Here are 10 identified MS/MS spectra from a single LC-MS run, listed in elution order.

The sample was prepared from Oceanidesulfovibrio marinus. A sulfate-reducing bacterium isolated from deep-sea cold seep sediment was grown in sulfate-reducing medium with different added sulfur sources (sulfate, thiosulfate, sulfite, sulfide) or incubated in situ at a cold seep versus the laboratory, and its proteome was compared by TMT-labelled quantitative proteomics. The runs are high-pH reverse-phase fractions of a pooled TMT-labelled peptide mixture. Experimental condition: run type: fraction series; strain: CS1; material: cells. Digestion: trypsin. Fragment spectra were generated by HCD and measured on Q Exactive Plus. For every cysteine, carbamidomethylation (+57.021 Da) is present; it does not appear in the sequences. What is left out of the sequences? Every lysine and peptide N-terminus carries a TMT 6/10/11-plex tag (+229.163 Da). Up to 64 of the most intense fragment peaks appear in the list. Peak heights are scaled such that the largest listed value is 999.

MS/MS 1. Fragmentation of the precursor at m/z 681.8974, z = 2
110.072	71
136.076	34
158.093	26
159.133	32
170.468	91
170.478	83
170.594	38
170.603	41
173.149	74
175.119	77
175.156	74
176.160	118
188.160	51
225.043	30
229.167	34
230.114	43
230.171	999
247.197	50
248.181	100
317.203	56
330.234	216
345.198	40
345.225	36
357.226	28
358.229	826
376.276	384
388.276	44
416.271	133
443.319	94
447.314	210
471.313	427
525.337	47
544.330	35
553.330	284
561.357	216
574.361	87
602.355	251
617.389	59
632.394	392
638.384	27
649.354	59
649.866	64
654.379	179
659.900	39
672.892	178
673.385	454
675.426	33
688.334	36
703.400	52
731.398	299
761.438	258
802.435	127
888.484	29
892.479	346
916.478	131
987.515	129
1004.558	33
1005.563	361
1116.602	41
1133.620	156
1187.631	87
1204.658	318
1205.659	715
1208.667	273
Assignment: QLMEANAK [almost certain, 99%]
Taxon: Oceanidesulfovibrio marinus
Peak labels:
  230.171 tag ion
  358.229 b(1)
  673.385 precursor-NH3++
  471.313 b(2)
  632.394 y(4)
  376.276 y(1)
  1005.563 y(7)
  892.479 y(6)
  731.398 b(4)
  761.438 y(5)
  602.355 b(3)
  330.234 a(1)
  561.357 y(3)
  447.314 y(2)
  672.892 precursor-H2O++
  916.478 b(6)
  987.515 b(7)
  802.435 b(5)
  443.319 a(2)
  574.361 a(3)
  703.400 a(4)
  544.330 y(3)-NH3
  888.484 a(6)

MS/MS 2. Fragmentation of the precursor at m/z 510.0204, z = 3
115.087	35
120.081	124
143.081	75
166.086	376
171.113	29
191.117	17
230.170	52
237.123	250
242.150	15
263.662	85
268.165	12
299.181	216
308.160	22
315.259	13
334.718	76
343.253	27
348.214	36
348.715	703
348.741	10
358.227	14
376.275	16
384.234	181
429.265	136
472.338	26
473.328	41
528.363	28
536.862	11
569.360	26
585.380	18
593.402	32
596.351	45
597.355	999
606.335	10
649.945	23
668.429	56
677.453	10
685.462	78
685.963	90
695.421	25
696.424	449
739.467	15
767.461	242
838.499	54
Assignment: LLEIKPK [highly likely, 90%]
Peak labels:
  230.170 tag ion
  473.328 y(2)
  593.402 y(6)++
  528.363 b(5)++
  343.253 b(1)
  472.338 y(4)++
  585.380 b(3)
  376.275 y(1)
  315.259 a(1)
  536.862 y(5)++

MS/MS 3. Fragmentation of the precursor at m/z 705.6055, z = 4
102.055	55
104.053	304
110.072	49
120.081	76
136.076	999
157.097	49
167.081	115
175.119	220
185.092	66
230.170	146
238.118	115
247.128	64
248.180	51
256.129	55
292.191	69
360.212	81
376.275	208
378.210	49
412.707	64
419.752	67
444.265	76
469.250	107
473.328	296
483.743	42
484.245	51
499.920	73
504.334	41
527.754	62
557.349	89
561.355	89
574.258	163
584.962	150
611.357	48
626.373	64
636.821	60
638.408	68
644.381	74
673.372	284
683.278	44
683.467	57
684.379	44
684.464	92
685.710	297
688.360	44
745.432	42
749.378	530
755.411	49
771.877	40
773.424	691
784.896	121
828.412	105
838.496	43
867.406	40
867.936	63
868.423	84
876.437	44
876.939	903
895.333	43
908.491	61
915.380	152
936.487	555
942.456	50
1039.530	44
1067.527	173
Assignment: VDLSEYMPSAPQKPEDMMHR [almost certain, 99%]
Peak labels:
  136.076 Y immonium
  876.939 y(13)++
  773.424 b(5)
  936.487 b(6)
  749.378 y(10)++
  104.053 M immonium
  175.119 y(1)
  1067.527 b(7)
  574.258 y(4)
  915.380 y(7)
  584.962 y(13)+++
  230.170 tag ion
  784.896 y(11)++
  167.081 int PS-H2O
  238.118 int PSA-H2O
  828.412 y(12)++
  557.349 b(3)
  868.423 y(13)-NH3++
  444.265 b(2)
  644.381 b(4)
  499.920 y(10)+++
  185.092 int PS
  626.373 b(4)-H2O
  867.936 y(13)-H2O++
  908.491 a(6)
  636.821 y(8)++
  256.129 int PSA
  102.055 E immonium
  942.456 y(14)++
  157.097 int PS-CO
  110.072 H immonium
  755.411 b(5)-H2O
  1039.530 a(7)
  838.496 int PSAPQK
  745.432 a(5)

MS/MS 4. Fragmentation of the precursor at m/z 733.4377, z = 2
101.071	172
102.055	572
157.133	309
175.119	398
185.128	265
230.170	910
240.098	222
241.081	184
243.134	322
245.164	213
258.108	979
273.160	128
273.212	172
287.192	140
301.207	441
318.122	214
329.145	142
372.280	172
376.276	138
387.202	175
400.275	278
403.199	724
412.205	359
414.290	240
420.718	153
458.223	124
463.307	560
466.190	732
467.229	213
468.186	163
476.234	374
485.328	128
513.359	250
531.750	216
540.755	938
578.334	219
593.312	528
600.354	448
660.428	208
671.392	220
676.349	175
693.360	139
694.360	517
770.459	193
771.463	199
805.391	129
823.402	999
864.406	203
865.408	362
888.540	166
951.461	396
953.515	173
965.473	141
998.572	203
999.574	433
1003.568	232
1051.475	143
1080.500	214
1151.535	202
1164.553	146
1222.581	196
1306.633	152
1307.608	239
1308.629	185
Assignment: GIIFIDDSK [highly likely, 90%]
Taxon: Oceanidesulfovibrio marinus
Peak labels:
  230.170 tag ion
  463.307 y(2)
  400.275 b(2)
  513.359 b(3)
  1003.568 b(7)
  578.334 y(3)
  660.428 b(4)
  953.515 y(6)
  372.280 a(2)
  888.540 b(6)
  287.192 b(1)
  693.360 y(4)
  376.276 y(1)
Further peaks fit a co-eluting peptide: ALADAVLDMCR, charge 2, m/z 732.38; its peaks: y(1) 175.119, b(2) 414.290, y(3) 466.190, b(3) 485.328, b(4) 600.354, b(5) 671.392, b(6) 770.459, y(7) 864.406, b(8) 998.572

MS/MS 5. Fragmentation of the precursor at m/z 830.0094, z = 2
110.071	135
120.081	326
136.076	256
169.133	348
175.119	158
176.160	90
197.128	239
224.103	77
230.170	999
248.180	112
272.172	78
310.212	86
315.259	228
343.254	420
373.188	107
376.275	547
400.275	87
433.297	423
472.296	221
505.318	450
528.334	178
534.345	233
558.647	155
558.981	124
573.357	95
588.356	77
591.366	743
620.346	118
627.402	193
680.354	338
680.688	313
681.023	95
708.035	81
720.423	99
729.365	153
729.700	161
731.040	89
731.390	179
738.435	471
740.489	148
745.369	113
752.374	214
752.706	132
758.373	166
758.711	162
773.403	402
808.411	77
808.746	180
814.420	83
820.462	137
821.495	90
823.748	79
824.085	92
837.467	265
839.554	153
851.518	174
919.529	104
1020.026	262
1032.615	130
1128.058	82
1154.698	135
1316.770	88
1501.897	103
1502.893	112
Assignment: IGQVLVTVDEK [almost certain, 99%]
Taxon: Oceanidesulfovibrio marinus
Peak labels:
  230.170 tag ion
  376.275 y(1)
  505.318 y(2)
  343.254 b(1)
  315.259 a(1)
  627.402 b(4)
  528.334 b(3)
  839.554 b(6)
  740.489 b(5)
  820.462 y(5)
  1154.698 b(9)
  1032.615 y(7)
  620.346 y(3)
  919.529 y(6)
  821.495 precursor-NH3++
  1316.770 y(10)
  400.275 b(2)

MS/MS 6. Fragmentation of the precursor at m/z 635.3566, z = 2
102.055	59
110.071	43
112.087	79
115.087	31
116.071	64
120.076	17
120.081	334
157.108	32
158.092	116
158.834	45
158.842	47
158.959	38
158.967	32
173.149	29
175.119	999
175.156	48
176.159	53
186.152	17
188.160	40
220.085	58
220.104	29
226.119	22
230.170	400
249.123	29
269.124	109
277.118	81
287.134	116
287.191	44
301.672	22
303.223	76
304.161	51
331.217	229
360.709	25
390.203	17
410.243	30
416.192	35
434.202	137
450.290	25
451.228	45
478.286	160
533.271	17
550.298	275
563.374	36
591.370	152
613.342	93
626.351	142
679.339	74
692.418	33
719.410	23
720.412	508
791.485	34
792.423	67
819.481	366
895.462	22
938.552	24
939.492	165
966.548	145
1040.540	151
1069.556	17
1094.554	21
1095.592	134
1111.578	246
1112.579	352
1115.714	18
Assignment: TFIEVFER [almost certain, 99%]
Taxon: Oceanidesulfovibrio marinus
Peak labels:
  175.119 y(1)
  720.412 b(4)
  230.170 tag ion
  819.481 b(5)
  120.081 F immonium
  550.298 y(4)
  331.217 b(1)
  939.492 y(7)
  478.286 b(2)
  591.370 b(3)
  966.548 b(6)
  626.351 precursor-H2O++
  434.202 y(3)-NH3
  1095.592 b(7)
  158.092 y(1)-NH3
  287.134 y(2)-NH3
  277.118 int FE
  112.087 R-NH3 immonium
  303.223 a(1)
  679.339 y(5)
  792.423 y(6)
  102.055 E immonium
  304.161 y(2)
  451.228 y(3)
  563.374 a(3)
  791.485 a(5)
  692.418 a(4)
  157.108 y(1)-H2O
  249.123 int FE-CO
  450.290 a(2)
  938.552 a(6)
  390.203 int FIE
  533.271 y(4)-NH3

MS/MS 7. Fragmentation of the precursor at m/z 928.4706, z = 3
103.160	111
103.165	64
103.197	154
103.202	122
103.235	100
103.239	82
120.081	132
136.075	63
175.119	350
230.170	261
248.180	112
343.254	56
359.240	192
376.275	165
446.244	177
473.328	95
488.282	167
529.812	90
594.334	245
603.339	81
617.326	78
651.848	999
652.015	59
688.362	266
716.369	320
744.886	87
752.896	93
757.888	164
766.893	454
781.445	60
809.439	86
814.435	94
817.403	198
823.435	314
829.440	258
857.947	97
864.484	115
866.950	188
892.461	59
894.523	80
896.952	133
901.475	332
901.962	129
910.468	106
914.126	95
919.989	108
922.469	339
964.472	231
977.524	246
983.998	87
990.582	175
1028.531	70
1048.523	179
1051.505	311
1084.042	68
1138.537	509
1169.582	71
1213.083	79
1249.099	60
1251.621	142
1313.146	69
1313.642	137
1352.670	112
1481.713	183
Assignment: TDRPVLFEDETLSSFEAEEALR [almost certain, 99%]
Peak labels:
  651.848 b(9)++
  1138.537 y(10)
  766.893 b(11)++
  175.119 y(1)
  922.469 precursor-H2O+++
  716.369 b(10)++
  823.435 b(12)++
  1051.505 y(9)
  688.362 y(6)
  230.170 tag ion
  594.334 b(8)++
  964.472 y(8)
  817.403 y(7)
  359.240 y(3)
  866.950 b(13)++
  1481.713 y(13)
  1048.523 b(16)++
  446.244 b(2)
  488.282 y(4)
  757.888 b(11)-H2O++
  1251.621 y(11)
  120.081 F immonium
  1352.670 y(12)
  910.468 b(14)++
  857.947 b(13)-H2O++
  814.435 b(12)-H2O++
  529.812 b(7)++
  983.998 b(15)++
  894.523 b(6)-NH3
  1213.083 b(19)++
  617.326 y(5)
  1169.582 y(20)++
  1084.042 b(17)++
  781.445 b(5)-NH3

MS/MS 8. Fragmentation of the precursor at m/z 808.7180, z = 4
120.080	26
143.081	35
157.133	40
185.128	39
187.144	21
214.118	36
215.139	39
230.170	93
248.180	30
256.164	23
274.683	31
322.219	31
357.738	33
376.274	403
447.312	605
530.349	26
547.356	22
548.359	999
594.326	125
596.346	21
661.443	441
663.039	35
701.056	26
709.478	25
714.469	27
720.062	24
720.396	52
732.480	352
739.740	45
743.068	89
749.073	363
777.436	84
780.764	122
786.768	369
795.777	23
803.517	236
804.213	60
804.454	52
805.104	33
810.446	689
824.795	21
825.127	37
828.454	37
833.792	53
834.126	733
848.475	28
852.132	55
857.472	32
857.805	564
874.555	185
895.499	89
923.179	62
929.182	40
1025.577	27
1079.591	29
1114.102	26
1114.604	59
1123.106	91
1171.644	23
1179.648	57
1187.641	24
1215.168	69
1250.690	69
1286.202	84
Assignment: TTLREELDKELAENGSIAAALTAK [almost certain, 99%]
Peak labels:
  548.359 y(3)
  834.126 b(19)+++
  810.446 b(18)+++
  447.312 y(2)
  857.805 b(20)+++
  661.443 y(4)
  376.274 y(1)
  786.768 b(17)+++
  749.073 b(16)+++
  732.480 y(5)
  803.517 y(6)
  874.555 y(7)
  594.326 b(8)++
  230.170 tag ion
  1123.106 b(16)++
  895.499 b(21)+++
  1286.202 b(20)++
  1215.168 b(18)++
  1250.690 b(19)++
  804.213 precursor-H2O++++
  1114.604 b(16)-H2O++ 13C
  1179.648 b(17)++
  804.454 precursor-NH3++++
  720.396 b(15)+++ 13C
  157.133 int LA-CO
  929.182 b(22)+++
  215.139 int TL
  185.128 int LA
  214.118 int AAA
  663.039 b(13)+++
  143.081 int AA
  357.738 y(5)-H2O++
  274.683 y(3)++
  322.219 y(4)-H2O++
  1079.591 b(15)++
  714.469 y(5)-H2O
  701.056 b(14)+++
  1114.102 b(16)-H2O++
  530.349 y(3)-H2O
  1187.641 b(8)
  720.062 b(15)+++
  256.164 int IAA
  187.144 int TL-CO
  596.346 b(11)+++

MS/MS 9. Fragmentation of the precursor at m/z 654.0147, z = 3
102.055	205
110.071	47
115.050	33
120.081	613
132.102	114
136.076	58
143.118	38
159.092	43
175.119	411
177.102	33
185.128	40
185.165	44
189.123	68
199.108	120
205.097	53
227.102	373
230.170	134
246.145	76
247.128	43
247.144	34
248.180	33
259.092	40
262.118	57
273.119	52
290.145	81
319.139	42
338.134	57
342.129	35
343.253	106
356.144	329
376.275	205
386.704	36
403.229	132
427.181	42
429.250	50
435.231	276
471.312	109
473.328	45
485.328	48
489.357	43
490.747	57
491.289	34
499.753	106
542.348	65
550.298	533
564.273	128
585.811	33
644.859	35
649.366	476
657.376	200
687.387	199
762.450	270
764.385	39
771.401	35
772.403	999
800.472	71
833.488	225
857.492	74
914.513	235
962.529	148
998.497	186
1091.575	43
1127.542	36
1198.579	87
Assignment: IQADDPEEALVFLDR [almost certain, 99%]
Peak labels:
  772.403 b(5)
  120.081 F immonium
  550.298 y(4)
  649.366 y(5)
  175.119 y(1)
  227.102 int PE
  356.144 int PEE
  762.450 y(6)
  833.488 y(7)
  102.055 E immonium
  657.376 b(4)
  998.497 b(7)
  962.529 y(8)
  230.170 tag ion
  403.229 y(3)
  199.108 int PE-CO
  471.312 b(2)
  343.253 b(1)
  1198.579 b(9)
  290.145 y(2)
  542.348 b(3)
  338.134 int PEE-H2O
  273.119 y(2)-NH3
  1091.575 y(9)
  427.181 int PEEA
  185.128 int AL
  259.092 int EE
  1127.542 b(8)
  342.129 int DPE
  247.144 int VF
  585.811 y(10)-H2O++

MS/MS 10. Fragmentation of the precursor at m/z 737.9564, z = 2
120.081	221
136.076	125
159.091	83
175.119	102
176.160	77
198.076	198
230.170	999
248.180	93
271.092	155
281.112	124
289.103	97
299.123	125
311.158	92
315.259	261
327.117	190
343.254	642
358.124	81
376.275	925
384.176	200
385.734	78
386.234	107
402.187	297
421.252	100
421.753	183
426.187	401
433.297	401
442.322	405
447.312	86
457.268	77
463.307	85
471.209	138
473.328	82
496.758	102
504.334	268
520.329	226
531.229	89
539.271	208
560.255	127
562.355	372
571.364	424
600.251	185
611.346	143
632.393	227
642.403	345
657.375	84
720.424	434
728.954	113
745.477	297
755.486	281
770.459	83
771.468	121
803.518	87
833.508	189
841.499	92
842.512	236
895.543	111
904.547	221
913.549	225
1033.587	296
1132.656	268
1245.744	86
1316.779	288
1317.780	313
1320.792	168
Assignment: LVEALSAWK [almost certain, 99%]
Taxon: Oceanidesulfovibrio marinus
Peak labels:
  230.170 tag ion
  376.275 y(1)
  343.254 b(1)
  720.424 y(4)
  571.364 b(3)
  442.322 b(2)
  562.355 y(2)
  642.403 b(4)
  1033.587 y(7)
  755.486 b(5)
  1132.656 y(8)
  315.259 a(1)
  842.512 b(6)
  913.549 b(7)
  904.547 y(6)
  833.508 y(5)
  728.954 precursor-H2O++
  895.543 b(7)-H2O
  159.091 W immonium